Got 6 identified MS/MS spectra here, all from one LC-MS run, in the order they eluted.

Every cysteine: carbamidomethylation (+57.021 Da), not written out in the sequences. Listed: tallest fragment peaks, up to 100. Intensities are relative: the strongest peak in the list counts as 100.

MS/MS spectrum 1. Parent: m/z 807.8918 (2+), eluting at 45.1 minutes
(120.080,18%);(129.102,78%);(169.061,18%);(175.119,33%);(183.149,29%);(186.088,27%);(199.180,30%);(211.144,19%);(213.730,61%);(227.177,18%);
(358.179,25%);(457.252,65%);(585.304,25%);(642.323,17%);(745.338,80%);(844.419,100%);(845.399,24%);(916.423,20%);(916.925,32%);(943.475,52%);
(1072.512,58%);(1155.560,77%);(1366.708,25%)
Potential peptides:
1. GQPLM(+15.99)EVVCGAPNAR (firm)
Modifications: oxidation on M5
Share of listed intensity explained: 65%
Observed mass: 1613.769 Da
Identified fragments: b2-NH3 (169.06) | y1 (175.12) | internal PL-CO (183.15) | b2 (186.09) | internal PL (211.14) | internal PLM(+15.99) (358.18) | y4 (457.25) | y6 (585.30) | y7 (745.34) | y8 (844.42) | y9 (943.48) | y10 (1072.51) | y11-CH4SO (1155.56)

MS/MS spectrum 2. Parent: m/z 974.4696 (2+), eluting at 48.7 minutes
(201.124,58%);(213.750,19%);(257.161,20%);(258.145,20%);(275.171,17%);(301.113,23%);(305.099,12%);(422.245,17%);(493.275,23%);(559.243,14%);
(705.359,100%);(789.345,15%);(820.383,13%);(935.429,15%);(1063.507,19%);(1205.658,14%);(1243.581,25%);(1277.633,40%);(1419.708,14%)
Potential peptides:
1. DINGEAATLKDDPDAFQK (good)
Modifications: none
Share of listed intensity explained: 81%
Protein: histidine kinase (SAMN04488557_4016, A0A1I7NWK1)
Observed mass: 1946.925 Da
Identified fragments: a2 (201.12) | y2-H2O (257.16) | y2-NH3 (258.15) | y2 (275.17) | internal NGE (301.11) | y3 (422.25) | y4 (493.28) | y6 (705.36) | y7 (820.38) | y9 (1063.51) | b12 (1243.58) | y11 (1277.63) | y13 (1419.71)

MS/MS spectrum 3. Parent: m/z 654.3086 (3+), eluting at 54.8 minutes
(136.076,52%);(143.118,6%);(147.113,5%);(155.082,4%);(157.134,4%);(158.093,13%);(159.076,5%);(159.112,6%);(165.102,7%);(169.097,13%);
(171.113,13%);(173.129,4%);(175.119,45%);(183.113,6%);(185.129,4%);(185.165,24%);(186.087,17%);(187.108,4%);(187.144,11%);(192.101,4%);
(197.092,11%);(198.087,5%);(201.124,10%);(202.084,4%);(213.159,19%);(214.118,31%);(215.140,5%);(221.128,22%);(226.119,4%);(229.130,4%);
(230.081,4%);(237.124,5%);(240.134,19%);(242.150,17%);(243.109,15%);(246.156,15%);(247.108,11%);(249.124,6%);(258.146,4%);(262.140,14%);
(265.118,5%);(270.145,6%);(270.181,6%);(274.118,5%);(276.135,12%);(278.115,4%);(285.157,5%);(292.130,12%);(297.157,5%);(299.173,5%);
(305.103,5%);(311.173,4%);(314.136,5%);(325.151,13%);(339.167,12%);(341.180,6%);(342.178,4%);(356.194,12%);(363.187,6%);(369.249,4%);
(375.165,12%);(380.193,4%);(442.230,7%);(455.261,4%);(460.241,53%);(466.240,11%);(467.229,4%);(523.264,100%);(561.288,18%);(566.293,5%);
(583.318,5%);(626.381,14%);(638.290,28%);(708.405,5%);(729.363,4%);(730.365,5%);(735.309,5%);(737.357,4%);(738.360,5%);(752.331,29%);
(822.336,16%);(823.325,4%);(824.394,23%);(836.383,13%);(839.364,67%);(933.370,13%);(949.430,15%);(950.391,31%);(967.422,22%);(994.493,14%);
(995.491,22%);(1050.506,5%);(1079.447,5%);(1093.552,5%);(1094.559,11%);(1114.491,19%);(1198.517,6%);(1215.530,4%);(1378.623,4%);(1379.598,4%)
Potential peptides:
1. VNAGLQYTFQSNDGGYAR (firm)
Modifications: none
Share of listed intensity explained: 59%
Protein: LPS-assembly protein LptD (lptD, A0A1I7NWD7)
Observed mass: 1959.904 Da
Identified fragments: immonium Y (136.08) | internal GL-CO (143.12) | y1-NH3 (158.09) | internal GL (171.11) | y1 (175.12) | internal NA (186.09) | b2-NH3 (197.09) | internal SN (202.08) | b2 (214.12) | internal TF-CO (221.13) | y2-NH3 (229.13) | internal YT-CO (237.12) | internal LQ (242.15) | internal NAG (243.11) | y2 (246.16) | internal YT-H2O (247.11) | internal TF (249.12) | internal YT (265.12) | internal FQ (276.14) | internal GGY (278.12) | b3 (285.16) | internal QY (292.13) | internal GLQ (299.17) | b4-NH3 (325.15) | b4 (342.18) | internal NAGL (356.19) | b5 (455.26) | y4 (466.24) | y5 (523.26) | b6-NH3 (566.29) | b6 (583.32) | y6 (638.29) | b7-NH3 (729.36) | y7-NH3 (735.31) | y7 (752.33) | y8-NH3 (822.34) | y8 (839.36) | y9-NH3 (950.39) | y9 (967.42) | b9 (994.49) | y10 (1114.49) | y11-NH3 (1198.52) | y11 (1215.53)

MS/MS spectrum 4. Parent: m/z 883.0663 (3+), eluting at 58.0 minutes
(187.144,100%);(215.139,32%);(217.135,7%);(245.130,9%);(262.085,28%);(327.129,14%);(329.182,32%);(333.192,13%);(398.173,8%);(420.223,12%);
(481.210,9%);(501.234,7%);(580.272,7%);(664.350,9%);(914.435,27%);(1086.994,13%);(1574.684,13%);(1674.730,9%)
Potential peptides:
1. TINM(+15.99)PNDATVEDCKQSYMLSWK (good)
Modifications: oxidation on M4
Share of listed intensity explained: 85%
Observed mass: 2646.177 Da
Identified fragments: a2 (187.14) | b2 (215.14) | internal ML-CO (217.14) | internal ML (245.13) | internal NM(+15.99) (262.09) | internal PND (327.13) | b3 (329.18) | y2 (333.19) | y3 (420.22) | y5 (664.35) | y7 (914.44) | y12 (1574.68)

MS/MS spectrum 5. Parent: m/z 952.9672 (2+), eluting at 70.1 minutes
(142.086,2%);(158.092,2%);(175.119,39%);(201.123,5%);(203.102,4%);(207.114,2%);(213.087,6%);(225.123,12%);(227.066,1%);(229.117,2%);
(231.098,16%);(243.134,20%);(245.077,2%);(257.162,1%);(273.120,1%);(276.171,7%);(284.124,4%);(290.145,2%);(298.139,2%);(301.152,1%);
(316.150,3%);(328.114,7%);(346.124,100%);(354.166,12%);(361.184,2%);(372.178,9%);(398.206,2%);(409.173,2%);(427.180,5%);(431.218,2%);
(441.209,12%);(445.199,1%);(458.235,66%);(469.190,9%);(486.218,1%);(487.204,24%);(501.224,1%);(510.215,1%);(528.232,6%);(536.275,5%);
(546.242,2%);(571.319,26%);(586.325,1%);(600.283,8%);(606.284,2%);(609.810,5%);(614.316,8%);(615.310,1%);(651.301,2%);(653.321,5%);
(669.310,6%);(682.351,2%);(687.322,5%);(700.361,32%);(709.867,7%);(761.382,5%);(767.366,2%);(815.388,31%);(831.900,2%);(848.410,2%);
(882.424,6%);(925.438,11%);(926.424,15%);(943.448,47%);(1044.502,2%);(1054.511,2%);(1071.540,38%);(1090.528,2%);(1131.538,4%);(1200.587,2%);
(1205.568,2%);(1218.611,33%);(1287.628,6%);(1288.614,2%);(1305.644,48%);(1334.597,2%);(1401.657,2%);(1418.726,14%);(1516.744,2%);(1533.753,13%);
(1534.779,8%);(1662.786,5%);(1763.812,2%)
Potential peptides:
1. (+42.01)-VTEDLSFKQDELPADR (firm)
Modifications: acetylation on the N-terminus
Share of listed intensity explained: 91%
Observed mass: 1903.920 Da
Identified fragments: b1 (142.09) | y1-NH3 (158.09) | y1 (175.12) | internal LS (201.12) | internal TE-CO (203.10) | internal TE-H2O (213.09) | b2-H2O (225.12) | internal ED-H2O (227.07) | internal DL (229.12) | internal TE (231.10) | b2 (243.13) | internal ED (245.08) | internal KQ (257.16) | y2-NH3 (273.12) | internal FK (276.17) | internal PAD (284.12) | y2 (290.15) | internal DLS-H2O (298.14) | internal DLS (316.15) | internal TED-H2O (328.11) | internal TED (346.12) | b3-H2O (354.17) | y3 (361.18) | b3 (372.18) | y4-NH3 (441.21) | y4 (458.24) | b4-H2O (469.19) | internal QDEL (486.22) | b4 (487.20) | y9++ (536.28) | y5 (571.32) | b5 (600.28) | y10++ (609.81) | y11++ (653.32) | b6-H2O (669.31) | y6-H2O (682.35) | b6 (687.32) | y6 (700.36) | y12++ (709.87) | y7 (815.39) | y14++ (831.90) | y15++ (882.42) | y8-H2O (925.44) | y8-NH3 (926.42) | y8 (943.45) | y9-NH3 (1054.51) | y9 (1071.54) | y10-H2O (1200.59) | b10 (1205.57) | y10 (1218.61) | y11-H2O (1287.63) | y11-NH3 (1288.61) | y11 (1305.64) | b11 (1334.60) | y12 (1418.73) | y13 (1533.75) | y14 (1662.79)

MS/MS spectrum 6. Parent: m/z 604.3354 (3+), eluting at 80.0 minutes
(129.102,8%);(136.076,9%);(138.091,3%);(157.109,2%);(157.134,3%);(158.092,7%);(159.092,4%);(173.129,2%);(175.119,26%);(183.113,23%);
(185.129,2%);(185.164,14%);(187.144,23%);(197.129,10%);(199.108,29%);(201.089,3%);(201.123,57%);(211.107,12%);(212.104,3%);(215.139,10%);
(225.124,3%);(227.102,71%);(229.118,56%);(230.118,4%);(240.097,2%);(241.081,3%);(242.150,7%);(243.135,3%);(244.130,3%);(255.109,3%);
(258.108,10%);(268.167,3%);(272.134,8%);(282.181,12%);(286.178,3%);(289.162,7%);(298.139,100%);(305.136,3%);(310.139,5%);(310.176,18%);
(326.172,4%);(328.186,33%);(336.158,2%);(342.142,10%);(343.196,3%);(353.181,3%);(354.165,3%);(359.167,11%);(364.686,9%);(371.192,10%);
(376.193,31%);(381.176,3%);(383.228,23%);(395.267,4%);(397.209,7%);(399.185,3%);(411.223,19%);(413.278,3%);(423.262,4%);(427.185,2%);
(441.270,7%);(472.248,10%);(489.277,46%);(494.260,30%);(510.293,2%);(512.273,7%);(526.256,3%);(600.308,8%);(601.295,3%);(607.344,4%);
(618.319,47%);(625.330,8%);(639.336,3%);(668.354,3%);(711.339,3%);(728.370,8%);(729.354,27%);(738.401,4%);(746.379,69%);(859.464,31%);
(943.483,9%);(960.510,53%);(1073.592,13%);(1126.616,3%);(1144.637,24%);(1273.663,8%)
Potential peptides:
1. EVVIPEAITIQELSNR (firm)
Modifications: none
Share of listed intensity explained: 82%
Protein: Translation initiation factor IF-2 (infB, N0B8Q3)
Observed mass: 1809.984 Da
Identified fragments: y1-H2O (157.11) | internal AI-CO (157.13) | y1-NH3 (158.09) | y1 (175.12) | internal AI (185.13) | internal IT-CO (187.14) | internal IT-H2O (197.13) | internal PE-CO (199.11) | a2 (201.12) | b2-H2O (211.11) | internal IT (215.14) | internal EL-H2O (225.12) | internal PE (227.10) | b2 (229.12) | internal QE-H2O (240.10) | internal IQ (242.15) | internal EL (243.14) | internal QE (258.11) | internal AIT-H2O (268.17) | y2-NH3 (272.13) | internal AIT (286.18) | y2 (289.16) | internal PEA (298.14) | b3-H2O (310.18) | b3 (328.19) | internal TIQ (343.20) | internal IQE-H2O (353.18) | y3-NH3 (359.17) | y6-H2O++ (364.69) | internal IQE (371.19) | y3 (376.19) | internal IPEA (411.22) | a4 (413.28) | b4-H2O (423.26) | b4 (441.27) | y4-NH3 (472.25) | y4 (489.28) | internal PEAIT (512.27) | y5-H2O (600.31) | y5-NH3 (601.30) | y5 (618.32) | y6-H2O (728.37) | y6-NH3 (729.35) | b7 (738.40) | y6 (746.38) | y7 (859.46) | y8-NH3 (943.48) | y8 (960.51) | y9 (1073.59) | y10-H2O (1126.62) | y10 (1144.64) | y11 (1273.66)

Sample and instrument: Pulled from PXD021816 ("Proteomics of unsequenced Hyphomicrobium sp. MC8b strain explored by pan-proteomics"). The material is from Hyphomicrobium sp. MC8b. Sample conditions: strain: MC8b; material: cells; medium: mineral minimal medium; time: exponential phase; genome: PRJEB40967. Protease for the digest: trypsin. MS used: Q Exactive HF.